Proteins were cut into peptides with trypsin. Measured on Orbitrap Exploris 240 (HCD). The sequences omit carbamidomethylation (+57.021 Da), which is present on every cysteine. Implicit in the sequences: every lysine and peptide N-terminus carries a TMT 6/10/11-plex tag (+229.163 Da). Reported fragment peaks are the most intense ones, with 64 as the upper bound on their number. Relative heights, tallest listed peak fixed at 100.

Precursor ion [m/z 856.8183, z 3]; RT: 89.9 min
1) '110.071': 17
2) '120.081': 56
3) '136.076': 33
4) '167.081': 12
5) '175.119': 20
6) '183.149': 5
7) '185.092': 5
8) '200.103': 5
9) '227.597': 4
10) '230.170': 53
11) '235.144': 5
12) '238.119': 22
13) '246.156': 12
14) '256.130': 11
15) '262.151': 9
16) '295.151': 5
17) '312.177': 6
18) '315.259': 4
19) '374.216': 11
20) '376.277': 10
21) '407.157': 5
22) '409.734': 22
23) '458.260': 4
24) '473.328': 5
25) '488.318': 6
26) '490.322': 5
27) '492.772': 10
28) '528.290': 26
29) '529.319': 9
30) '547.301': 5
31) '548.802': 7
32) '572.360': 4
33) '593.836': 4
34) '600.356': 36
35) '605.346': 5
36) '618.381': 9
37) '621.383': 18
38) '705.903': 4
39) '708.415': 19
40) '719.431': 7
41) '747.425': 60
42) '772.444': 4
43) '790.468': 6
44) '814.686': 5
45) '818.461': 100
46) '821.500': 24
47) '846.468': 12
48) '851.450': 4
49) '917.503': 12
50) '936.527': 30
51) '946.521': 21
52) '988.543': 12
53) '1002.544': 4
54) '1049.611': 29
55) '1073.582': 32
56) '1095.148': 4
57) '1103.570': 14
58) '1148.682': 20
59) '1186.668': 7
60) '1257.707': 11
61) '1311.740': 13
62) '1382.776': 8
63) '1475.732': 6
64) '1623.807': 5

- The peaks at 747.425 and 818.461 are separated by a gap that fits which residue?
  Observed difference: 71.036. Matching residue: alanine (A). Residue mass: 71.037.

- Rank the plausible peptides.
  #1 IFQEAPSALAYVLDISPVLHR: 99%

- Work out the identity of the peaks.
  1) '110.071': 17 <imm(H)>
2) '120.081': 56 <imm(F)>
3) '136.076': 33 <imm(Y)>
4) '167.081': 12 <internal PS-H2O>
5) '175.119': 20 <y1>
6) '183.149': 5 <?>
7) '185.092': 5 <internal PS>
8) '200.103': 5 <?>
9) '227.597': 4 <?>
10) '230.170': 53 <intact tag>
11) '235.144': 5 <?>
12) '238.119': 22 <internal APS-H2O>
13) '246.156': 12 <?>
14) '256.130': 11 <internal APS>
15) '262.151': 9 <?>
16) '295.151': 5 <y2-NH3>
17) '312.177': 6 <y2>
18) '315.259': 4 <a1>
19) '374.216': 11 <?>
20) '376.277': 10 <?>
21) '407.157': 5 <?>
22) '409.734': 22 <?>
23) '458.260': 4 <?>
24) '473.328': 5 <?>
25) '488.318': 6 <?>
26) '490.322': 5 <b2>
27) '492.772': 10 <?>
28) '528.290': 26 <?>
29) '529.319': 9 <?>
30) '547.301': 5 <?>
31) '548.802': 7 <?>
32) '572.360': 4 <?>
33) '593.836': 4 <?>
34) '600.356': 36 <?>
35) '605.346': 5 <?>
36) '618.381': 9 <b3>
37) '621.383': 18 <y5>
38) '705.903': 4 <?>
39) '708.415': 19 <y6>
40) '719.431': 7 <a4>
41) '747.425': 60 <b4>
42) '772.444': 4 <?>
43) '790.468': 6 <a5>
44) '814.686': 5 <?>
45) '818.461': 100 <b5>
46) '821.500': 24 <y7>
47) '846.468': 12 <?>
48) '851.450': 4 <?>
49) '917.503': 12 <?>
50) '936.527': 30 <y8>
51) '946.521': 21 <?>
52) '988.543': 12 <?>
53) '1002.544': 4 <b7>
54) '1049.611': 29 <y9>
55) '1073.582': 32 <b8>
56) '1095.148': 4 <?>
57) '1103.570': 14 <?>
58) '1148.682': 20 <y10>
59) '1186.668': 7 <b9>
60) '1257.707': 11 <b10>
61) '1311.740': 13 <y11>
62) '1382.776': 8 <y12>
63) '1475.732': 6 <?>
64) '1623.807': 5 <?>

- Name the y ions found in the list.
  y1, y2, y5, y6, y7, y8, y9, y10, y11 and y12.